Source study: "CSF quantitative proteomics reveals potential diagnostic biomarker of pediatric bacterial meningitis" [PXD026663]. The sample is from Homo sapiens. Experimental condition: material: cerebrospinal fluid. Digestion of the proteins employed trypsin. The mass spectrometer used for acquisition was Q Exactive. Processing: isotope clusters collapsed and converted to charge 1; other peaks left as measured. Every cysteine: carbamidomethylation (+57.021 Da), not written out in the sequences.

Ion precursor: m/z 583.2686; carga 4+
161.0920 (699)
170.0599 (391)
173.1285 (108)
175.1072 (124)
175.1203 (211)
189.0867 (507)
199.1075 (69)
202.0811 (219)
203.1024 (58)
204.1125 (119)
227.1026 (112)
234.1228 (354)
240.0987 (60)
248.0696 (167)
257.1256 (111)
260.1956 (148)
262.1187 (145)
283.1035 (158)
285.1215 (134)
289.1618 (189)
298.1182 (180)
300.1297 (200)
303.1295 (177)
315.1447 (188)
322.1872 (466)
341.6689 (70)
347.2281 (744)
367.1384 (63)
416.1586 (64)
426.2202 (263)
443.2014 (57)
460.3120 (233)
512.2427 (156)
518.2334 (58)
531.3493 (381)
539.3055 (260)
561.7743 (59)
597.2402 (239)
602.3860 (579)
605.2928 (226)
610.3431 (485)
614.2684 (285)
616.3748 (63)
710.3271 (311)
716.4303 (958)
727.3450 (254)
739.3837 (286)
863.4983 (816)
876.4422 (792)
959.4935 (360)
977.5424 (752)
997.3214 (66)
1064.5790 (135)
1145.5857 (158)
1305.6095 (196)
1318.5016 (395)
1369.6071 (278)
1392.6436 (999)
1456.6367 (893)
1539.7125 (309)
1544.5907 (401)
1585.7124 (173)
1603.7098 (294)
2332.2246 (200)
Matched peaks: 175.12 = y(1), 289.16 = y(2), 298.12 = b(2)-17, 300.13 = QGN internal, 315.14 = b(2), 322.19 = ALH internal, 426.22 = y(3), 443.20 = b(3), 512.24 = y(8)^2, 539.31 = y(4), 561.77 = y(9)^2, 597.24 = b(5)-17, 605.29 = y(10)^2, 610.34 = y(5), 614.27 = b(5), 710.33 = b(6)-17, 727.35 = b(6), 739.38 = y(6), 876.44 = y(7), 1145.59 = y(10)-64, 1305.61 = y(11)-64, 1369.61 = y(11), 1392.64 = y(12)-64, 1456.64 = y(12), 1539.71 = y(13)-64, 1603.71 = y(13)
Proposed sequence: WQQGNIFSCSVM[Oxidation]HEALHNR
Posterior probability: 99%
Elemental formula: C99H148N32O30S2
Precursor error: -1.2 ppm
Bonds covered: 16 of 18
Source protein: Immunoglobulin heavy constant gamma 3 (IGHG3, P01860)
Location: 347-365
Species: Homo sapiens
Precursor neutral mass: 2329.045 Da
Order taken from the database: W1-Q2, G4-N5